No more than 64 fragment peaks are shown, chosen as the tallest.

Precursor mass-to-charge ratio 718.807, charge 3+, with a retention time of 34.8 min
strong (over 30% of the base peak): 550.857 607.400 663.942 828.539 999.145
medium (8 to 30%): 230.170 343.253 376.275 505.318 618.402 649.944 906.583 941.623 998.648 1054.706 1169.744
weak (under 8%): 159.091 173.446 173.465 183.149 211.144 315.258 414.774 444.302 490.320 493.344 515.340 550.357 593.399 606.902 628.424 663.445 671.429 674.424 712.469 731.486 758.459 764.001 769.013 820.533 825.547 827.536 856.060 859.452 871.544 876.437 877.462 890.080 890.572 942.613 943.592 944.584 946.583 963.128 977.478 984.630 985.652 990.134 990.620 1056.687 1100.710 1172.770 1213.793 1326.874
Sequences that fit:
- [TMT6plex]-ITAIK[TMT6plex]DIIPILEK[TMT6plex] [99%]
Modifications: a TMT 6/10/11-plex tag on the N-terminus, a TMT 6/10/11-plex tag on K5 and a TMT 6/10/11-plex tag on K13 | Molecular formula: C93[13C]12H183N18[15N]3O25 | Theoretical neutral mass: 2153.4008 Da | Matched intensity: 75% | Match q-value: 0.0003
Fragment matches: 183.149 is int IP-CO, 211.144 is int IP, 230.170 is tag ion, 315.258 is a1, 343.253 is b1, 376.275 is y1, 414.774 is y5++, 444.302 is b2, 493.344 is b5++, 505.318 is y2, 515.340 is b3, 550.857 is b6++, 607.400 is b7++, 618.402 is y3, 628.424 is b4, 663.942 is b8++, 712.469 is b9++, 731.486 is y4, 764.001 is y9++, 769.013 is b10++, 825.547 is b11++, 828.539 is y5, 856.060 is y11++, 890.080 is b12++, 906.583 is y12++, 941.623 is y6, 1054.706 is y7, 1100.710 is b6, 1169.744 is y8, 1213.793 is b7, 1326.874 is b8

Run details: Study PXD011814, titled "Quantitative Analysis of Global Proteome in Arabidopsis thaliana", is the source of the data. Origin (species): Arabidopsis thaliana. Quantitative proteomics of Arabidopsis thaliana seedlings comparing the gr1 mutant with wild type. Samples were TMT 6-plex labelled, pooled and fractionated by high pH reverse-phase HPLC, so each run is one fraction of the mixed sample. Conditions of this sample: material: seedling. The proteins were cleaved with trypsin. Instrument: Q Exactive; fragmentation: HCD.